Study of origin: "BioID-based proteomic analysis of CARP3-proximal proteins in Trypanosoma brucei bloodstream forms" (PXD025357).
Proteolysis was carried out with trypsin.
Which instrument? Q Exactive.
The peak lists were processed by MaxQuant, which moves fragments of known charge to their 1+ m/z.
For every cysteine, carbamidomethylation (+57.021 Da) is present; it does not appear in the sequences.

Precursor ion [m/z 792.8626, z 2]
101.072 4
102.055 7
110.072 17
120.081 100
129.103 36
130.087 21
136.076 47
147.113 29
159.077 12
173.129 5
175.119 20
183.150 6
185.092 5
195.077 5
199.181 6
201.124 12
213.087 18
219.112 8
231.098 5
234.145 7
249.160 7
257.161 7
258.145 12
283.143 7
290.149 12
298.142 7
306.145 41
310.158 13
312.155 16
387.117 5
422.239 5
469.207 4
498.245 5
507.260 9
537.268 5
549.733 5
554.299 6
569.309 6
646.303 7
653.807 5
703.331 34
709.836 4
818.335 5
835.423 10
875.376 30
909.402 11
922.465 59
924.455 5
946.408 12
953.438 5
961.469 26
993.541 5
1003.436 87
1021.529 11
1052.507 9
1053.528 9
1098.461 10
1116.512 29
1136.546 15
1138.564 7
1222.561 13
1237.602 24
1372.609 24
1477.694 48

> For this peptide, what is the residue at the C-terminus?
Residue: lysine (K).

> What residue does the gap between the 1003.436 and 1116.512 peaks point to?
Difference 113.076, in line with leucine or isoleucine (L/I) (residue mass 113.084).

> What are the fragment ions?
120.081,imm. F
1003.436,y11+
136.076,imm. Y
306.145,b3+
129.103,y1-H2O+
703.331,y7+
875.376,y9+
1116.512,y12+
147.113,y1+
130.087,y1-NH3+
159.077,b2+
946.408,y10+
646.303,y6+
102.055,imm. E
234.145,y2+
298.142,internal PEA
469.207,b4+

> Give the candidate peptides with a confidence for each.
1. TGFYLGAGDGPEAN(deam)SK (probable)

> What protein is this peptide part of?
Uncharacterized protein (Tb11.55.0015, Q386Z0), residues 329 to 344.